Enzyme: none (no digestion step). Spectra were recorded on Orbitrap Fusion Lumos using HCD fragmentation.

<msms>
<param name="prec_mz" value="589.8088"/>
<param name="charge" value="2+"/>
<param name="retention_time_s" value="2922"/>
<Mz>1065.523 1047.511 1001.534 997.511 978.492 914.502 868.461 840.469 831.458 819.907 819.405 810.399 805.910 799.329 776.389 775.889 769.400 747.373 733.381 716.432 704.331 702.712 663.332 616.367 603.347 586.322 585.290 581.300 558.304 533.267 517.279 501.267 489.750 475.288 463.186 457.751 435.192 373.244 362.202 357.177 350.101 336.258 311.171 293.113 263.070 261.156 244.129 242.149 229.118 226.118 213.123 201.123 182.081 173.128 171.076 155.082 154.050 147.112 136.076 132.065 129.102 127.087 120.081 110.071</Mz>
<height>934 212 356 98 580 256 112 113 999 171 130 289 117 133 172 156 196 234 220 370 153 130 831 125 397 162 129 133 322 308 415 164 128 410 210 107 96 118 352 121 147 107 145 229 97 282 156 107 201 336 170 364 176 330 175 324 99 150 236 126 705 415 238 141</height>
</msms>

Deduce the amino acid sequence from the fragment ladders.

In neutral form, the 2+ precursor at m/z 589.8088 has a mass of 1177.603 Da.

In the y series, reading runs from the C-terminus and begins at water plus a proton (19.018):
y1 147.112: +128.094 = K
y2 261.156: +114.044 = N
y3 362.202: +101.046 = T
y4 475.288: +113.086 = L/I
y5 603.347: +128.059 = Q
y6 716.432: +113.085 = L/I
y7 831.458: +115.026 = D
y8 978.492: +147.034 = M(+15.99)
y9 1065.523: +87.031 = S
The last y ion falls 113.09 short of MH+, which corresponds to L/I

We read the b series from the N-terminus, starting from a proton (1.007):
b2 201.123: +200.116 = a gap consistent with L/I + S, or T + V
b4 463.186: +262.063 = a gap consistent with D + M(+15.99), or M + M
b6 704.331: +241.145 = a gap consistent with L/I + Q

The peptide ISM[+15.9949]DLQLTNK is the match, with a theoretical mass of 1177.601 Da. Note that the steps do not separate L from I.

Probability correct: 99%
Annotation:
129.102,y1-H2O+
147.112,y1+
173.128,a2+
201.123,b2+
229.118,int. DL
242.149,int. LQ
244.129,y2-NH3+
261.156,y2+
263.070,int. M[+15.9949]D
350.101,int. SM[+15.9949]D
357.177,int. DLQ
362.202,y3+
435.192,a4+
457.751,y8-CH4SO++
463.186,b4+
475.288,y4+
489.750,y8++
501.267,y9-CH4SO++
533.267,y9++
581.300,p-NH3++
586.322,y5-NH3+
603.347,y5+
704.331,b6+
716.432,y6+
831.458,y7+
978.492,y8+
1001.534,y9-CH4SO+
1047.511,y9-H2O+
1065.523,y9+